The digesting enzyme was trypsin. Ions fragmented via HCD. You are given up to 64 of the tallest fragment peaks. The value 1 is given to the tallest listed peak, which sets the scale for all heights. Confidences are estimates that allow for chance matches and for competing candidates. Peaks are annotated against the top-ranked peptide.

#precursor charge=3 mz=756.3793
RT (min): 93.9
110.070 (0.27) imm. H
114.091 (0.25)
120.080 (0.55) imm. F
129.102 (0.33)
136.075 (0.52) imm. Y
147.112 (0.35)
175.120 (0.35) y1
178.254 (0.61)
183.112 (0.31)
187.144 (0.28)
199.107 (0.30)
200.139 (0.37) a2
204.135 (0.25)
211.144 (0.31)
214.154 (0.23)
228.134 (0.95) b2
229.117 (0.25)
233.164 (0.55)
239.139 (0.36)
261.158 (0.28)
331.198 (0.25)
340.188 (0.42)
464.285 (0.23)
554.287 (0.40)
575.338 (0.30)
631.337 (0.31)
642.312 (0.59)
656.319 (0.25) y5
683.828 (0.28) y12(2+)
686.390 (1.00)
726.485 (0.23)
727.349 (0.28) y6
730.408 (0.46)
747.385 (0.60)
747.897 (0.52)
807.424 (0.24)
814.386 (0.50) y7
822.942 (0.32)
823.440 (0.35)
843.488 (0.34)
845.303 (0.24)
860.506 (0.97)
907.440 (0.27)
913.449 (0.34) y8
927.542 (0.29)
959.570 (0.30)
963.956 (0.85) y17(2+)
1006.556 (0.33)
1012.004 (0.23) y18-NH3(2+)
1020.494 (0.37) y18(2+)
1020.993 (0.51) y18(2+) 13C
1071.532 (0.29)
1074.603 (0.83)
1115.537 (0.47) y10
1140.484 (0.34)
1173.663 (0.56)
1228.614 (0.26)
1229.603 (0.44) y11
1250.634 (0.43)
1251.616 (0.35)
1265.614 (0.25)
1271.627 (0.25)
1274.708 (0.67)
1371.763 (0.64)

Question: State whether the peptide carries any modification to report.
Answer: None.

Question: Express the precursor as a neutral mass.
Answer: Subtract 1.00728 from the m/z and multiply the result by 3: 2266.116 Da.

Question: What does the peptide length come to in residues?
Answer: 20 amino acid residues.

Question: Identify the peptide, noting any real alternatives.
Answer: LNLNIEGFHNTTVSAFGYNR
P(correct): 0.99

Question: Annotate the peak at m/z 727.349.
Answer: The peak at m/z 727.349 comes from y6, that is, the last 6 residues (AFGYNR), charge 1+.

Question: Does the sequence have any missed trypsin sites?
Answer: Missed cleavages: none.

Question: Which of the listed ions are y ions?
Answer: y1, y5, y6, y7, y8, y10, y11, y12, y17 and y18.